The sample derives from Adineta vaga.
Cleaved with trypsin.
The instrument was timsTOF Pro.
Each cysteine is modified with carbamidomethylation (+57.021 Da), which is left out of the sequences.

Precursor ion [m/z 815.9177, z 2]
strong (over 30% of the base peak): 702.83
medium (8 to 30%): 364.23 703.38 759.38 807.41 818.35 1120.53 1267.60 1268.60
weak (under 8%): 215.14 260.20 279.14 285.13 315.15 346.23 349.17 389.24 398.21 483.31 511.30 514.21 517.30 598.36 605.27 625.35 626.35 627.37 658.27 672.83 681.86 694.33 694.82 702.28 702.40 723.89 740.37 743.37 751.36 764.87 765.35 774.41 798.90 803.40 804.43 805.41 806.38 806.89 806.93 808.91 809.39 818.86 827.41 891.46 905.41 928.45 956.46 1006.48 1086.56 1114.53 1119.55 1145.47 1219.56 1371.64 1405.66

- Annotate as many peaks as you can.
    260.20 y2 +LK
  389.24 y3 +E
  517.30 y4 +Q
  703.38 y5 +W
  804.43 y6 +T
  891.46 y7 +S
  1006.48 y8 +D
  1120.53 y9 +N
  1267.60 y10 +F
  702.83 y11^2 +H
  759.38 y12^2 +I
  364.23 b3 +LIH
  511.30 b4 +F
  625.35 b5 +N
  740.37 b6 +D
  827.41 b7 +S
  928.45 b8 +T
  1114.53 b9 +W
  1371.64 b11 +QE
  694.33 y11-NH3^2
  346.23 b3-H2O
  809.39 b7-H2O
  483.31 a4
  807.41 p-NH3^2
  285.13 int HF
  315.15 int WQ
  514.21 int HFND
  1268.60 y10 M+1

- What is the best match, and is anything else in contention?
  LIHFNDSTWQELK
Match confidence: 0.99

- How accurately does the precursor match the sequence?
  We calculate m/z 815.9148, so the error is +3.5 ppm.